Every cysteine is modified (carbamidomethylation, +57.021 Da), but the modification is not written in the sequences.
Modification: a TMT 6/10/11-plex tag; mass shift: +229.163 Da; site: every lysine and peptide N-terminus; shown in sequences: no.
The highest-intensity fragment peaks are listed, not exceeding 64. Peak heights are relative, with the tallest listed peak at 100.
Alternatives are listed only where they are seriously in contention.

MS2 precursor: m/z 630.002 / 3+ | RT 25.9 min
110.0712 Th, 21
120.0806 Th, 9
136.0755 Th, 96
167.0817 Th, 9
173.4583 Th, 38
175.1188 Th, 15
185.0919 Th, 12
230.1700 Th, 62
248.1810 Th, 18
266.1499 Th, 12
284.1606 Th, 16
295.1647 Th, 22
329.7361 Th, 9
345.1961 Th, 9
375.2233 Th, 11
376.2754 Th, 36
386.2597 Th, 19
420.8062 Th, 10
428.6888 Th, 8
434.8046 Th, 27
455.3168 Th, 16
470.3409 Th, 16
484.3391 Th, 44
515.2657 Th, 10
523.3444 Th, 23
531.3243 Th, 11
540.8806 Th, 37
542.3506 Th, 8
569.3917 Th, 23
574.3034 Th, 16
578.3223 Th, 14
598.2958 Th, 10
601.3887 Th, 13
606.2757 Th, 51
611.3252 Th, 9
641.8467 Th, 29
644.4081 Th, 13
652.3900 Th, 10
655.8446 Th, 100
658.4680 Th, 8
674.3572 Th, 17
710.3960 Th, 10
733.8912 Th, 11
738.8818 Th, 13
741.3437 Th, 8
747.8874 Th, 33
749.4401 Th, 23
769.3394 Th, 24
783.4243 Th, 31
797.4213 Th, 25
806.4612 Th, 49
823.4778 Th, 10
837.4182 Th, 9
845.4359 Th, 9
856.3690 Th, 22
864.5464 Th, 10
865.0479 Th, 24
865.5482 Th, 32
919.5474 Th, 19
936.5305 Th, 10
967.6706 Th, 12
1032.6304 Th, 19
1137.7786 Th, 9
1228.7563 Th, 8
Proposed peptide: DTCYSPKPSVYL (99%)
Chemical formula: C80[13C]8H136N16[15N]2O25S
Monoisotopic mass: 1886.9854 Da
Explained intensity: 39%
Source protein: CD2-associated protein (CD2AP, Q9Y5K6)
Peptide ends: one end was not made by the enzyme
Order not shown by the fragments: T2-C3, P6-K7, P8-S9, Y11-L12
Matched peaks:
mz,ion
136.0755,immonium Y
230.1700,tag ion
266.1499,internal PSV-H2O
284.1606,internal PSV
295.1647,y2
345.1961,b1
542.3506,internal SPK
578.3223,y5
606.2757,b3
655.8446,b7++
738.8818,b9-H2O++
741.3437,a4
747.8874,b9++
769.3394,b4
797.4213,b10++
856.3690,b5
1032.6304,y7

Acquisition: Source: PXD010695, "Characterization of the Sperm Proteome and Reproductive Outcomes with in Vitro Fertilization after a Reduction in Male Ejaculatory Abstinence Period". The material is from Homo sapiens. Conditions of this sample: material: sperm from semen; clinical group: normal. Enzyme used for proteolysis: trypsin. Acquisition: HCD on Orbitrap Fusion.